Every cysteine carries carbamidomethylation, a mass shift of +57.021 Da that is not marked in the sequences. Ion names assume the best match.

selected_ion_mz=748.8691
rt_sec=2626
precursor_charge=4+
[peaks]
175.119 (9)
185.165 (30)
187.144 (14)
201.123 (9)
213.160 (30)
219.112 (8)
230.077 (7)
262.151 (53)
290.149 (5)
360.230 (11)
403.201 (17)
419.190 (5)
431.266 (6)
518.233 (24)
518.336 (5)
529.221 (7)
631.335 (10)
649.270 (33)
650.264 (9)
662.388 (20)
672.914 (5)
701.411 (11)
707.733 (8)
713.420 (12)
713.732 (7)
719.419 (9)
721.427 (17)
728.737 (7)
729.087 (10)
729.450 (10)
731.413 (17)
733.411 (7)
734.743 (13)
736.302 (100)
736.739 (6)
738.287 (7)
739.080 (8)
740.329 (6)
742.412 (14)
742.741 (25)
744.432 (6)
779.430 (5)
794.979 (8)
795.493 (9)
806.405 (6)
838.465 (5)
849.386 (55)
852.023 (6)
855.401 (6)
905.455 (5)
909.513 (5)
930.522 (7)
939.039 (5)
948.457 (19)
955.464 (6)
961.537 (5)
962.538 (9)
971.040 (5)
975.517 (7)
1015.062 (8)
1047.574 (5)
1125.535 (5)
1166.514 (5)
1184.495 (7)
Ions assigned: 175.119 y1 | 403.201 y3 | 518.233 y4 | 649.270 y5 | 736.302 y6 | 849.386 y7 | 948.457 y8 | 213.160 b2 | 360.230 b3 | 431.266 b4 | 631.335 b6 | 744.432 b7 | 185.165 a2 | 201.123 int. LS | 219.112 int. FA | 230.077 int. DN | 290.149 int. FAA | 419.190 int. FAAE
Interpretation: VLFAAELSQMQTHVSDTSVVLSMDNNR - 0.90
Modifications: none
Monoisotopic mass: 2991.4430 Da
Mass error: +1.4 ppm
Bond coverage: 12 of 26
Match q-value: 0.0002
Measured neutral mass: 2991.447 Da

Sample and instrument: The origin of the sample is Mustela nigripes. The sample: material: semen (pooled by diet group); method: C18 nanoLC 60 min, Orbitrap Exploris 480, data-dependent acquisition. Protease used: trypsin.